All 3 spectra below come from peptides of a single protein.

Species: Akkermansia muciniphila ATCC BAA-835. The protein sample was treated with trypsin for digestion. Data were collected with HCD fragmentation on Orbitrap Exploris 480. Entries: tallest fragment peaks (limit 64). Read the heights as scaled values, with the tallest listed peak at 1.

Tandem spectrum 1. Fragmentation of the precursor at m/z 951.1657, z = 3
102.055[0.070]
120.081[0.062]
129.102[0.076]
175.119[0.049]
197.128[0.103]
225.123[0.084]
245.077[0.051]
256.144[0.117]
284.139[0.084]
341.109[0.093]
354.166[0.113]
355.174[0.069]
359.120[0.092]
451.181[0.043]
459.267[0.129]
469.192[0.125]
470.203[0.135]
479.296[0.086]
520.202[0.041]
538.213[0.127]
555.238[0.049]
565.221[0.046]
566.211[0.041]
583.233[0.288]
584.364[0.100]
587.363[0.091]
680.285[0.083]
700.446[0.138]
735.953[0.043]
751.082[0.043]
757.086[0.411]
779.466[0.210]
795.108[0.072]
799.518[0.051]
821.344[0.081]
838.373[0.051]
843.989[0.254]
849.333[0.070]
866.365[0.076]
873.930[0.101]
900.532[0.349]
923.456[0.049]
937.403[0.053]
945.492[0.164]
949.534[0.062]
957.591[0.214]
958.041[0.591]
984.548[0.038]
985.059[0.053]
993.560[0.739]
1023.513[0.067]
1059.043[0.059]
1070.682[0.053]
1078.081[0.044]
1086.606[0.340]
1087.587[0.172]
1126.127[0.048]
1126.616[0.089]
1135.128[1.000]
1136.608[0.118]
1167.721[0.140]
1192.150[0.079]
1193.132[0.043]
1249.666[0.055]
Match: (-17.03)-QLEDNPWADIESRFPIGTVIKGQVR
Match confidence: high, 99%
Ion assignments: 102.055 imm(E); 120.081 imm(F); 175.119 y1; 197.128 a2; 225.123 b2; 245.077 int. ED; 256.144 int. PW-CO; 284.139 int. PW; 341.109 int. EDN-H2O; 354.166 b3; 355.174 int. PWA; 359.120 int. EDN; 451.181 b4-H2O; 459.267 y4; 469.192 b4; 470.203 int. PWAD; 479.296 y9++; 555.238 a5; 565.221 b5-H2O; 566.211 b5-NH3; 583.233 b5; 584.364 y11++; 587.363 y5; 680.285 b6; 700.446 y6; 735.953 y13++; 779.466 y14++; 799.518 y7; 838.373 a7; 843.989 y15++; 849.333 b7-NH3; 866.365 b7; 900.532 y16++; 937.403 b8; 945.492 parent-NH3+++; 949.534 y17-NH3++; 957.591 y9; 958.041 y17++; 984.548 y18-H2O++; 985.059 y18-NH3++; 993.560 y18++; 1078.081 y19-NH3++; 1086.606 y19++; 1126.127 y20-H2O++; 1126.616 y20-NH3++; 1135.128 y20++; 1167.721 y11; 1192.150 y21++; 1249.666 y22++

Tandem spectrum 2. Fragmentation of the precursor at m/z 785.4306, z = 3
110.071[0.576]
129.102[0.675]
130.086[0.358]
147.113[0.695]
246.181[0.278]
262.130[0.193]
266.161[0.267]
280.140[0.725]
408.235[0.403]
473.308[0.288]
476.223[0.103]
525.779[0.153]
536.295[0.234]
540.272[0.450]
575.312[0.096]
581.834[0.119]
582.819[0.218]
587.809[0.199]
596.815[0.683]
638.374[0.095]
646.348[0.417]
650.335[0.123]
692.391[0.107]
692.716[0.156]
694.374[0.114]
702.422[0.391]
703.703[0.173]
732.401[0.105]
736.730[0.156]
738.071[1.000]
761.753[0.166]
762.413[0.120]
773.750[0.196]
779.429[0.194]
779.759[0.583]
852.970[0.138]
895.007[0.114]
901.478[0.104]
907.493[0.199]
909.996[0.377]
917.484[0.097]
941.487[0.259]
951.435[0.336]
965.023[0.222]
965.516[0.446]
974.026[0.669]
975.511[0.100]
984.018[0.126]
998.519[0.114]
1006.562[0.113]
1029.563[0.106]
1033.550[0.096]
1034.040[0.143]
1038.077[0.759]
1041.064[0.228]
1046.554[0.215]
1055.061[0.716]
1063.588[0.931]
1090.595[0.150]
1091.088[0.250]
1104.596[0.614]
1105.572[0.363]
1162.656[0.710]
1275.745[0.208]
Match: AAHKQNWDKIVGVYRDGGLVK
Match confidence: high, 99%
Ion assignments: 110.071 imm(H); 129.102 y1-H2O; 130.086 y1-NH3; 147.113 y1; 246.181 y2; 262.130 b3-H2O; 266.161 int. HK; 280.140 b3; 408.235 b4; 473.308 y5; 476.223 b8++; 536.295 b5; 540.272 b9++; 581.834 y11++; 587.809 b10-H2O++; 596.815 b10++; 638.374 y12++; 646.348 b11++; 650.335 b6; 702.422 y13++; 738.071 y19+++; 761.753 y20+++; 779.429 parent-H2O+++; 779.759 parent-NH3+++; 852.970 y15++; 901.478 y16-NH3++; 907.493 y8; 909.996 y16++; 941.487 b16++; 951.435 b8; 965.023 y17-H2O++; 965.516 y17-NH3++; 974.026 y17++; 998.519 b18++; 1006.562 y9; 1029.563 y18-NH3++; 1038.077 y18++; 1046.554 y10-NH3; 1055.061 b19++; 1063.588 y10; 1104.596 b20++; 1162.656 y11; 1275.745 y12

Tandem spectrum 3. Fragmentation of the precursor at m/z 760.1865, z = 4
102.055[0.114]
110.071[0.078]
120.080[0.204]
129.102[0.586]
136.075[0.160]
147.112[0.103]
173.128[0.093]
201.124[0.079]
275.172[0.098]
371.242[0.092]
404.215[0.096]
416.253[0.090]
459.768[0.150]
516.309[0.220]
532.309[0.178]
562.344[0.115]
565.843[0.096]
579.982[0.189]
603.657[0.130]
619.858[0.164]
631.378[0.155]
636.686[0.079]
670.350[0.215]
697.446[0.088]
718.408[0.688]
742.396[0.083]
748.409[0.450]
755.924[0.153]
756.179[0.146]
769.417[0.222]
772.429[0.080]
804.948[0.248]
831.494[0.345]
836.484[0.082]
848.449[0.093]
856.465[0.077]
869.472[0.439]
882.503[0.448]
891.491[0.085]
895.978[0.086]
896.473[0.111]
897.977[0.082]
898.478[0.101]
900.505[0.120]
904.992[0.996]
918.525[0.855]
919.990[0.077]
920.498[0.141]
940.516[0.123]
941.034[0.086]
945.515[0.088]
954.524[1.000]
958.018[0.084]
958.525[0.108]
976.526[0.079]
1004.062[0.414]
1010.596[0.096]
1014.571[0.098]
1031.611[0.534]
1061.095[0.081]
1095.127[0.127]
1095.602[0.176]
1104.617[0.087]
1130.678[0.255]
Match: ITRPSDVLKLDQEIEAVVLSISVKEQK
Match confidence: high, 99%
Ion assignments: 102.055 imm(E); 129.102 y1-H2O; 147.112 y1; 173.128 int. LS-CO; 201.124 int. LS; 275.172 y2; 371.242 b3; 404.215 y3; 416.253 y7++; 459.768 y8++; 516.309 y9++; 532.309 y4; 562.344 b10++; 565.843 y10++; 579.982 b15+++; 603.657 b16+++; 619.858 b11++; 631.378 y5; 636.686 b17+++; 670.350 b6; 718.408 y6; 748.409 b13++; 755.924 parent-NH3++++; 756.179 parent-NH3++++ isotope; 769.417 b7; 804.948 b14++; 831.494 y7; 836.484 y15++; 869.472 b15++; 882.503 b8; 895.978 b16-H2O++; 896.473 b16-NH3++; 900.505 y16++; 904.992 b16++; 918.525 y8; 945.515 b17-H2O++; 954.524 b17++; 958.018 y17++; 958.525 y17++ isotope; 1004.062 b18++; 1010.596 b9; 1014.571 y18++; 1031.611 y9; 1095.602 b20-NH3++; 1130.678 y10

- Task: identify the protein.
  30S ribosomal protein S1 (Amuc_0247, B2UME1).

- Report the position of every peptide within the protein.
  AAHKQNWDKIVGVYRDGGLVK (84-104), ITRPSDVLKLDQEIEAVVLSISVKEQK (309-335), QLEDNPWADIESRFPIGTVIKGQVR (342-366).

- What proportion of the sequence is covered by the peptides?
  The sequence coverage is 73 of 562 residues, equal to 13%.